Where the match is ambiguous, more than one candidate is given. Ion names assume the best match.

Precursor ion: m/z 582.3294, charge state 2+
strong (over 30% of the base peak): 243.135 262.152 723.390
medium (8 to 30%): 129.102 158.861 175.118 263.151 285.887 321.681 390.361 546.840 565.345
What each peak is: 175.12 -> y1 | 262.15 -> y2 | 723.39 -> y7 | 243.14 -> b2
Sequence: LEVVPGVHASR (0.90)
Formula: C51H86N16O15 | Theoretical neutral mass: 1162.6459 Da | Bond coverage: 4 of 10 | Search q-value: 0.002 | From protein: Ras GTPase-activating protein 4 (Rasa4, Q6PFQ7) | Position in protein: 124-134 | Measured neutral mass: 1162.644 Da | Order taken from the database: L1-E2, P5-A9

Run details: Organism: Mus musculus. Protease: trypsin. Mass spectrometer: Orbitrap Exploris 480. Fragmentation method: HCD.